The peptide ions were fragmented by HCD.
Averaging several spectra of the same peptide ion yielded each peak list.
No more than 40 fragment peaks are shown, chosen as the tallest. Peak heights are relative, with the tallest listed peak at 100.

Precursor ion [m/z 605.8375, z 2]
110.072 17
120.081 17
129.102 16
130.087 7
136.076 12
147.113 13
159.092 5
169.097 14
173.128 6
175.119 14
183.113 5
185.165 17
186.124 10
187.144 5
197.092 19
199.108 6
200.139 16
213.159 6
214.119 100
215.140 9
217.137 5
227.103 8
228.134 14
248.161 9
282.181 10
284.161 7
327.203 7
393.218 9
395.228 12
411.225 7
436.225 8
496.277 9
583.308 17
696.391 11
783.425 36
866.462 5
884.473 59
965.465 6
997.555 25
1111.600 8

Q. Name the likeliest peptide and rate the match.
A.
#1 VNITSLSTFTK - almost certain, 99%

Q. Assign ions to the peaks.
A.
b2	214.119
y8	884.473
y7	783.425
y9	997.555
b2-NH3	197.092
y5	583.308
immonium F	120.081
int(NI-CO)	200.139
y1-H2O	129.102
int(NI)	228.134
y1	147.113
y3	395.228
y6	696.391
a2	186.124
y2	248.161
y4	496.277
int(IT)	215.140
y10	1111.600
b3	327.203
y1-NH3	130.087
b4-NH3	411.225
y8-H2O	866.462
int(IT-CO)	187.144

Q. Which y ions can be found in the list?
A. y1, y2, y3, y4, y5, y6, y7, y8, y9 and y10.

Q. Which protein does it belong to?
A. Uncharacterized oxidoreductase YdhV (ydhV, P76192), residues 76 to 86.

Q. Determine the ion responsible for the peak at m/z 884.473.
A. The ion y8 gives the peak at m/z 884.473; it corresponds to the last 8 residues (TSLSTFTK), charge 1+.

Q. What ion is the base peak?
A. Ion: b2. m/z: 214.119. Corresponds to the first 2 residues (VN), charge 1+.